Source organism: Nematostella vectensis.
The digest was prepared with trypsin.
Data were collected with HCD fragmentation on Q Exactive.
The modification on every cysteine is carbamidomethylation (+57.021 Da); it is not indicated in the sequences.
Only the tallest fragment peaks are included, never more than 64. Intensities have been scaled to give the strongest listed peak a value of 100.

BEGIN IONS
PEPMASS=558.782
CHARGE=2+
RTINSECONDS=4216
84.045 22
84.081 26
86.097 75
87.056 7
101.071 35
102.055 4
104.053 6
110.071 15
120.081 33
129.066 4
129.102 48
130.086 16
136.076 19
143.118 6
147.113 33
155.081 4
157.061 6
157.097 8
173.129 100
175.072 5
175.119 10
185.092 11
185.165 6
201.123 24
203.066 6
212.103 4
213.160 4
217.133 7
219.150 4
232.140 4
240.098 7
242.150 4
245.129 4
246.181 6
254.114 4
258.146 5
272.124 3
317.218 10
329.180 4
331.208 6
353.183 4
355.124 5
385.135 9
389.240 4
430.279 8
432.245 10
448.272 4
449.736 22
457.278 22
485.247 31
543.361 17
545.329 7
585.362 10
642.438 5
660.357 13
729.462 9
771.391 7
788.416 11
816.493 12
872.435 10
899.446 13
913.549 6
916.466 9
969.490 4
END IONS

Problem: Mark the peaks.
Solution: 147.113 y1 +K; 389.240 y3 +LE; 585.362 y5 +PV; 872.435 y8 +GDD; 969.490 y9 +P; 485.247 y9++; 245.129 b2 +FP; 129.102 y1-H2O; 130.086 y1-NH3; 258.146 y2-H2O; 217.133 a2; 385.135 internal PGDD; 84.045 immonium E-H2O; 84.081 immonium K-NH3; 86.097 immonium L/I; 102.055 immonium E; 120.081 immonium F

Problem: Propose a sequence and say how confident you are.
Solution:
1. FPGDDPVLEK | secure
Likely co-fragmented peptide: SLQQDLDAVK (2+), giving 201.123 b2; 246.181 y2; 317.218 y3; 329.180 b3; 432.245 y4; 545.329 y5; 660.357 y6; 788.416 y7